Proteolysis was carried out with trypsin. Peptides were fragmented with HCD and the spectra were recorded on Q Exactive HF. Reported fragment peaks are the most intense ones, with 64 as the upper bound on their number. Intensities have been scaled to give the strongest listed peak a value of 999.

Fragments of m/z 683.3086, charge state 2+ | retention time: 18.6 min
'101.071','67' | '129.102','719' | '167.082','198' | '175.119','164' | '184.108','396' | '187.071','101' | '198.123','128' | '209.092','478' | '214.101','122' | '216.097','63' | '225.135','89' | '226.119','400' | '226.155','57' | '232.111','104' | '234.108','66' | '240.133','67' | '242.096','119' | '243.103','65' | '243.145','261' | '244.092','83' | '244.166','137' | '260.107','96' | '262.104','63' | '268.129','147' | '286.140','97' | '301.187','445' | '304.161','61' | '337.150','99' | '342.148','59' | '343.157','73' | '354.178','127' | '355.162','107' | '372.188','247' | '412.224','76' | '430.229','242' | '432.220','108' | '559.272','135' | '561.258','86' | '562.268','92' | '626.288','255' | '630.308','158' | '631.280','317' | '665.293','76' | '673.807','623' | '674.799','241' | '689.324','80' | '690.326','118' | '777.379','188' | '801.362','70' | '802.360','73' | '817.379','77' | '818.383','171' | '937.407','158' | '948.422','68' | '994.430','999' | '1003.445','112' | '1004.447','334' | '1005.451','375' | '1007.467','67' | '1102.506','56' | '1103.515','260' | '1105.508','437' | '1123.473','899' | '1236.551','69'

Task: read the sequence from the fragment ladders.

The neutral mass is 1364.603 Da for the 2+ precursor at m/z 683.3086.

Reading the y ions from the C-terminus, with water plus a proton (19.018) as the start:
y2 244.166: +225.148 = a gap, perhaps K + P
y3 301.187: +57.021 = G
y4 430.229: +129.042 = E
y5 559.272: +129.043 = E
y6 630.308: +71.036 = A
y7 777.379: +147.071 = F
y8 937.407: +160.028 = C(+57.02)
y9 994.430: +57.023 = G
y10 1123.473: +129.043 = E
Last y ion to whole peptide (MH+): 242.14 = a gap, perhaps E + L/I, or K + N

The b ladder begins at 1.007 (a proton) and is read from the N-terminus:
b2 243.145: +242.138 = a gap, perhaps E + L/I, or K + N
b3 372.188: +129.043 = E

What the steps support is [gap 242.138]EGC(cam)FAEEG[gap 225.148]; they leave the rest open.

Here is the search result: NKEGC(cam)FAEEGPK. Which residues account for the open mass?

242.138 = NK (calculated 242.138)
225.148 = PK (calculated 225.148)
Calculated mass 1364.603 Da; observed 1364.603 Da.

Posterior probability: 0.99
Fragment matches: 994.430 y9, 1123.473 y10, 129.102 y1-18, 301.187 y3, 226.119 b2-17, 243.145 b2, 626.288 y11^2, 372.188 b3, 430.229 y4, 674.799 precursor-17^2, 777.379 y7, 630.308 y6, 937.407 y8, 244.166 y2, 559.272 y5, 354.178 b3-18, 355.162 b3-17, 187.071 internal EG, 225.135 b2-18, 226.155 y2-18